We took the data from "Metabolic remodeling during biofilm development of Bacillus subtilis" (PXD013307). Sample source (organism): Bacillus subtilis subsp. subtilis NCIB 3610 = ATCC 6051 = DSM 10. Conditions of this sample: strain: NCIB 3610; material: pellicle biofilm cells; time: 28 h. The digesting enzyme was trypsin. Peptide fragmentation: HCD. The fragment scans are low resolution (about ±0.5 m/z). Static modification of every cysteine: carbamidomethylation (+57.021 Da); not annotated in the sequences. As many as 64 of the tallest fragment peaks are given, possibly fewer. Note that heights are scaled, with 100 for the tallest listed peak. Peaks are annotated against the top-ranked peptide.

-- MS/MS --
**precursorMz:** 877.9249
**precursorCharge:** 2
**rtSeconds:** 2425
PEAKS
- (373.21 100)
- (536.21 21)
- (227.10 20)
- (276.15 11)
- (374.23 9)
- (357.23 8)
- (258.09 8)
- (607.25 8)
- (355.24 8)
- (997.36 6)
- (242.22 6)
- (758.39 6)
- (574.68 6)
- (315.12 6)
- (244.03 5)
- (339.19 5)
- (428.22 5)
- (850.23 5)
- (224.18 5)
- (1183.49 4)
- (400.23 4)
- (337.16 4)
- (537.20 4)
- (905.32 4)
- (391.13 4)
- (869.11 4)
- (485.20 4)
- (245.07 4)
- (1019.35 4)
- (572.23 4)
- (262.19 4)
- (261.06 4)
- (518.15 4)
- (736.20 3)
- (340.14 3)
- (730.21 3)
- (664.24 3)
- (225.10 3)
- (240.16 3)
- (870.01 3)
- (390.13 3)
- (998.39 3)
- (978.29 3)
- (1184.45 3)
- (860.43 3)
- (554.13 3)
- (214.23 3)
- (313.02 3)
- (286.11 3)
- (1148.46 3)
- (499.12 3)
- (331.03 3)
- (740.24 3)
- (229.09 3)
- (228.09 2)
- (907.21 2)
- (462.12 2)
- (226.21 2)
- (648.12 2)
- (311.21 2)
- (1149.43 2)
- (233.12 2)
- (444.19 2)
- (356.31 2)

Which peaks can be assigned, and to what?
276.15 → y2+
373.21 → y3+
536.21 → y4+
607.25 → y5+
997.36 → y8+
1183.49 → y9+
664.24 → y11++
242.22 → b2+
357.23 → b3+
428.22 → b4+
485.20 → b5+
572.23 → b6+
758.39 → b7+
905.32 → b8+
1148.46 → b10+
258.09 → y2-H2O+
355.24 → y3-H2O+
224.18 → b2-H2O+
339.19 → b3-H2O+
214.23 → a2+
400.23 → a4+
356.31 → y3-H2O+ isotope
374.23 → y3+ isotope
537.20 → y4+ isotope
998.39 → y8+ isotope
1149.43 → b10+ isotope
1184.45 → y9+ isotope

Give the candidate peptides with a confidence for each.
KLDAGSWFNEAYPEK
ID confidence: 99%
Also possible: none close

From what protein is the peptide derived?
Glycerophosphodiester phosphodiesterase (glpQ, P37965), residues 109 to 123.

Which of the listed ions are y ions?
y2, y3, y4, y5, y8, y9 and y11.

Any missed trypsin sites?
Cleavage did not occur after K1; the total is 1.